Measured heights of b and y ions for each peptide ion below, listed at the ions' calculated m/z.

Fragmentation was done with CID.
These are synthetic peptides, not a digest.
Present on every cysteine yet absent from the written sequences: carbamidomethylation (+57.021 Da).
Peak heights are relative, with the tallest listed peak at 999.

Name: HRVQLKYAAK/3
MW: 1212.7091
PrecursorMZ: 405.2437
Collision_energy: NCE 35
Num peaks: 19
147.113 102 y1
218.150 34 y2
261.151 68 b4++
289.187 34 y3
294.167 68 b2
317.693 34 b5++
347.218 85 y6++
381.740 169 b6++
393.236 390 b3
452.250 152 y4
460.782 51 y8++
463.272 119 b7++
498.791 237 b8++
521.294 135 b4
534.309 999 b9++
538.832 51 y9++
580.345 102 y5
634.378 169 b5
762.473 34 b6

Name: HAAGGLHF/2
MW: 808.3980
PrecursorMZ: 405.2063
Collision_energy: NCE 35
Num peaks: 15
166.086 90 y1
169.085 40 b4++
209.103 420 b2
237.129 30 y4++
280.140 50 b3
301.158 20 y6++
303.145 140 y2
322.667 999 b7++
336.677 10 y7++
394.183 30 b5
507.267 480 b6
530.272 90 y5
601.309 490 y6
644.326 90 b7
672.346 200 y7

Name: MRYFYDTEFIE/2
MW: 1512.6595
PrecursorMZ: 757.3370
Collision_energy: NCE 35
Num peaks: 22
261.145 80 y2
288.149 30 b2
381.176 20 b5++
408.213 50 y3
438.689 30 b6++
451.212 20 b3
489.213 10 b7++
537.255 70 y4
553.734 40 b8++
598.281 150 b4
627.268 669 b9++
638.303 270 y5
683.810 999 b10++
691.817 300 y10++
876.371 100 b6
916.393 50 y7
977.419 90 b7
1063.462 20 y8
1106.461 240 b8
1226.525 40 y9
1253.530 569 b9
1366.614 120 b10

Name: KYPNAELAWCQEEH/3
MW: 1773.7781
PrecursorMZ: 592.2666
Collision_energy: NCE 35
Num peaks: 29
271.614 20 y4++
285.119 30 y2
292.166 30 b2
351.629 190 y5++
408.716 180 b7++
414.162 90 y3
444.235 999 b8++
480.187 190 y7++
503.261 20 b4
537.274 509 b9++
542.221 250 y4
574.298 60 b5
617.290 180 b10++
636.769 20 y10++
681.319 200 b11++
693.791 20 y11++
702.251 739 y5
703.341 420 b6
742.317 120 y12++
745.840 110 b12++
810.362 120 b13++
816.425 230 b7
823.849 50 y13++
887.462 420 b8
888.331 829 y6
959.368 190 y7
1072.452 20 y8
1073.542 70 b9
1233.572 10 b10

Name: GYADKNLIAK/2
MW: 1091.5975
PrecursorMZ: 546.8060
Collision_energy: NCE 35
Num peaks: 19
218.150 261 y2
221.092 239 b2
292.129 109 b3
331.234 130 y3
343.732 87 y6++
401.245 174 y7++
407.156 109 b4
436.764 999 y8++
444.318 109 y4
518.295 239 y9++
535.251 43 b5
558.361 217 y5
649.294 43 b6
686.456 348 y6
762.378 152 b7
801.483 391 y7
872.520 456 y8
875.462 348 b8
946.499 239 b9

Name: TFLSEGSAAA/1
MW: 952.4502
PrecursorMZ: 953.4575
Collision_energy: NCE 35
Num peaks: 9
376.183 27 y5
505.225 41 y6
578.282 41 b5
592.257 110 y7
635.304 55 b6
705.341 150 y8
722.336 96 b7
793.373 712 b8
864.410 999 b9

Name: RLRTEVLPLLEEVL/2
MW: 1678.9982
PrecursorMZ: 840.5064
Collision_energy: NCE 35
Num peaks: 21
426.294 20 b3
434.772 20 b7++
483.298 50 b8++
539.840 70 b9++
596.382 220 b10++
656.384 20 b5
660.904 250 b11++
705.914 30 y12++
715.424 10 y6
725.425 999 b12++
755.452 40 b6
762.456 30 y13++
774.959 549 b13++
812.476 170 y7
868.536 70 b7
925.560 20 y8
965.589 40 b8
1078.673 20 b9
1191.757 10 b10
1410.820 10 y12
1523.904 10 y13

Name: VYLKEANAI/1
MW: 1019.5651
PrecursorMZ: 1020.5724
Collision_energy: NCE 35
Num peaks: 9
376.223 60 b3
504.318 70 b4
633.361 320 b5
645.357 220 y6
704.398 430 b6
758.441 220 y7
818.441 430 b7
889.478 999 b8
921.504 20 y8